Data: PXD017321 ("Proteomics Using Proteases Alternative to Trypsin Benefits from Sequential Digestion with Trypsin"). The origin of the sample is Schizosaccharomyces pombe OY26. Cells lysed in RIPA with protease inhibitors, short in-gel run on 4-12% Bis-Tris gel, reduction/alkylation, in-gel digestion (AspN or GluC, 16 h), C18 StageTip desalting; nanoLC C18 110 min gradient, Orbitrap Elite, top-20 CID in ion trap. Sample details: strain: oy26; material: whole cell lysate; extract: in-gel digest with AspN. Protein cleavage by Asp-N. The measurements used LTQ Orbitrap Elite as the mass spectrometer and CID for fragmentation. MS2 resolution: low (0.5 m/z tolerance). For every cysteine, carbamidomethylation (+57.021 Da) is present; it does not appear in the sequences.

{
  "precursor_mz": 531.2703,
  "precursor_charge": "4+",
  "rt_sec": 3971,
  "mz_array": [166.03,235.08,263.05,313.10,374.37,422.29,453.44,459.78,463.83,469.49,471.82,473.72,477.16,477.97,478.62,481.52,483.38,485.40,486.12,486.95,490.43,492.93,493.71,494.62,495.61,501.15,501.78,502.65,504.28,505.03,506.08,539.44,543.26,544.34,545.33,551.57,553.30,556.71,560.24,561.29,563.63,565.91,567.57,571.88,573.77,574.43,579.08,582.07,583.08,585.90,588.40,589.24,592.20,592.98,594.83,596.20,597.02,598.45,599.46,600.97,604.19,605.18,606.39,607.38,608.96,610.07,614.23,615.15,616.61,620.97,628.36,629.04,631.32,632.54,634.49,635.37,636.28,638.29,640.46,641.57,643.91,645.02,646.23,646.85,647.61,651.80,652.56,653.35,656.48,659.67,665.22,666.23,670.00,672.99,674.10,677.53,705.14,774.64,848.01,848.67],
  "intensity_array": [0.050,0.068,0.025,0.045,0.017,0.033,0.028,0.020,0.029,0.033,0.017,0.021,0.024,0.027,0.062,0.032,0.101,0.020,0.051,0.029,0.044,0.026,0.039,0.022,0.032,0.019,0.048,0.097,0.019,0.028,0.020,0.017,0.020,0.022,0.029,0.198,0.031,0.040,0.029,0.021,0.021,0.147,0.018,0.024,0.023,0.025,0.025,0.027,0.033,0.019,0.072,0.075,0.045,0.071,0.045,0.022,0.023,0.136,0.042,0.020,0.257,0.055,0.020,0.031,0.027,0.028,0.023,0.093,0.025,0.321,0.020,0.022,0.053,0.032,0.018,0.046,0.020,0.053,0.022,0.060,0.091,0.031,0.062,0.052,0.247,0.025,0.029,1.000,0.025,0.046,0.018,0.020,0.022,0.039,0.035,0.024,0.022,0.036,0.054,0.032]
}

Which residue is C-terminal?
Phenylalanine (F).

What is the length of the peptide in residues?
The peptide is 17 residues long.

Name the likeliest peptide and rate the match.
1) DFSKVHEIEKKQNPEFF (99%)

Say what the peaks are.
y5 (653.35), y15(3+) (620.97), b15(3+) (604.19), y1 (166.03), y2 (313.10), b2 (263.05)

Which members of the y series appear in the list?
y1, y2, y5 and y15.

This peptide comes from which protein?
SWI/SNF and RSC complexes subunit ssr1 (ssr1, O13788), residues 62 to 78.

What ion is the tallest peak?
The identity of the m/z 653.35 peak is y5: the last 5 residues (NPEFF), charge 1+.